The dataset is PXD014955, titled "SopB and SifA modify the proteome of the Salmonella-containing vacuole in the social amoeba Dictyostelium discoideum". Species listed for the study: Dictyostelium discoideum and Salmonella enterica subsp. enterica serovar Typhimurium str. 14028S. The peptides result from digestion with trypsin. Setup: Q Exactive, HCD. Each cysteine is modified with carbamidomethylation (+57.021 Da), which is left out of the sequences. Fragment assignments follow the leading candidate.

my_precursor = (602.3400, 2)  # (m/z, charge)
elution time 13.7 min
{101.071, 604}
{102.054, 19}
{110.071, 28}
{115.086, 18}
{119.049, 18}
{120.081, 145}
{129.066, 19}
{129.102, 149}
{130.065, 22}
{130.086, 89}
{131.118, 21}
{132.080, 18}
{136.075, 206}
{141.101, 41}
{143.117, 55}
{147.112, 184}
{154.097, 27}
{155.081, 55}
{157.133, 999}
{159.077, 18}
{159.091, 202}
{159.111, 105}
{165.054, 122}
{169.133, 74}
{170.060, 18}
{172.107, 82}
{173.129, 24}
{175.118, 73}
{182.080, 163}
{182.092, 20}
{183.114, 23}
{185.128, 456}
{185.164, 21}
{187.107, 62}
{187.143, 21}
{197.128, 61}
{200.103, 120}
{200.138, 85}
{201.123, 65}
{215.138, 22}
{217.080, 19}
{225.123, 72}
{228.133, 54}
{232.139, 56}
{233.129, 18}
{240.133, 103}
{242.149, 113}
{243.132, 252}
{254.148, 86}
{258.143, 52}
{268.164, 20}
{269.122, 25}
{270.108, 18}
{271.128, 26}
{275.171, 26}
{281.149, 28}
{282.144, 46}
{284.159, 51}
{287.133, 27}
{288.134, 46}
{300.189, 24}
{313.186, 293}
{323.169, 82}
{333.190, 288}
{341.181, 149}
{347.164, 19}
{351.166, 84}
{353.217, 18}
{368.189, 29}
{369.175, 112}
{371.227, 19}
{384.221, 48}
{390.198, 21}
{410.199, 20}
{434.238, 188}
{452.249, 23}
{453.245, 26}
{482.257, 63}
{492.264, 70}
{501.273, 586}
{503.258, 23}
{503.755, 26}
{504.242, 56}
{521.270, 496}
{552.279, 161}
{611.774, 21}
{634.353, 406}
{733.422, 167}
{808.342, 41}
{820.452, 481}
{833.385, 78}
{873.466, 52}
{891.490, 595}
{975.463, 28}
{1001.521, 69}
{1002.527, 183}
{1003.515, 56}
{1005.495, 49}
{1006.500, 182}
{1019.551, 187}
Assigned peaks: 157.13 = a2+ | 101.07 = immonium Q | 891.49 = y8+ | 501.27 = y9-H2O++ | 521.27 = y4+ | 820.45 = y7+ | 185.13 = b2+ | 634.35 = y5+ | 313.19 = b3+ | 333.19 = y2+ | 159.09 = immonium W | 434.24 = y3+ | 1019.55 = y9+ | 147.11 = y1+ | 1002.53 = y9-NH3+ | 733.42 = y6+ | 129.10 = y1-H2O+ | 200.10 = internal QA | 242.15 = internal LQ | 159.11 = internal SV-CO | 240.13 = internal ASV-H2O | 130.09 = y1-NH3+ | 172.11 = internal QA-CO | 201.12 = internal IS | 187.11 = internal SV | 504.24 = y4-NH3+ | 258.14 = internal ASV | 384.22 = b4+ | 288.13 = internal TW | 287.13 = internal QAS | 453.25 = b5-H2O+ | 269.12 = internal QAS-H2O | 300.19 = internal SVI | 173.13 = internal IS-CO | 503.26 = y4-H2O+ | 183.11 = internal IS-H2O | 371.23 = internal ASVI | 159.08 = internal AS
Best hit: ALQASVISTWK
Assignment confidence: 99%
Mods: none
Molecular formula: C55H90N14O16
Monoisotopic mass: 1202.6659 Da
Cleavages seen: 9 of 10
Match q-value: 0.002
Taxon: Dictyostelium discoideum
Neutral mass: 1202.665 Da